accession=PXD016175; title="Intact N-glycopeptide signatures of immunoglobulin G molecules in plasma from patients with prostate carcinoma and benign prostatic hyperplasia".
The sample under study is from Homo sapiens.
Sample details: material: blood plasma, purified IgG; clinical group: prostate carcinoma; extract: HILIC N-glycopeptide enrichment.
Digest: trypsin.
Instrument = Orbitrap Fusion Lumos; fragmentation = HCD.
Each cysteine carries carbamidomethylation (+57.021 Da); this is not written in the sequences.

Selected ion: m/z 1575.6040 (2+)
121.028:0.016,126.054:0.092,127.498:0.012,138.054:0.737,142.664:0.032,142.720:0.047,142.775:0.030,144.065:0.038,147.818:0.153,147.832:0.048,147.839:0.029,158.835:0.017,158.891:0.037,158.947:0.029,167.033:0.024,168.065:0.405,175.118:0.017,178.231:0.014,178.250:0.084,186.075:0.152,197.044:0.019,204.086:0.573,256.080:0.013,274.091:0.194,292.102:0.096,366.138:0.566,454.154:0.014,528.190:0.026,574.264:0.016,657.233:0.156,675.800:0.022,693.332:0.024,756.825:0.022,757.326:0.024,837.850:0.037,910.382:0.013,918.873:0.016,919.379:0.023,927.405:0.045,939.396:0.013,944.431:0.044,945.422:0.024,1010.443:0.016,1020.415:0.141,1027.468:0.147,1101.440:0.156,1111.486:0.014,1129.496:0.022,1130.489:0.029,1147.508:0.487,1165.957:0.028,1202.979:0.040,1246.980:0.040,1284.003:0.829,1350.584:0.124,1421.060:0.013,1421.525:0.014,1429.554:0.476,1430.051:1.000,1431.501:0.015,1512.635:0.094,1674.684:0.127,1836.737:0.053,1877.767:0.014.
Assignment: HN[+2204.7724]STGCLR with an M+1 precursor
Reliability: 0.90
Mods: an N-glycan of composition HexNAc4Hex5NeuAc2 on N2
Bond coverage: 2 of 7
Protein's organism: Homo sapiens
Ions assigned:
175.118 y1
693.332 y6
138.054 ox HexNAc fragment
144.065 ox HexNAc fragment
168.065 ox HexNAc-2H2O
186.075 ox HexNAc-H2O
204.086 ox HexNAc
274.091 ox NeuAc-H2O
292.102 ox NeuAc
366.138 ox HexHexNAc
528.190 ox Hex2HexNAc
574.264 Y1 2+
657.233 ox HexHexNAcNeuAc
675.800 Y2 2+
756.825 Y3 2+
837.850 Y4 2+
918.873 Y5 2+
944.431 Y0
1147.508 Y1
1350.584 Y2
1512.635 Y3
1674.684 Y4
1836.737 Y5
757.326 Y3 2+ iso1
919.379 Y5 2+ iso1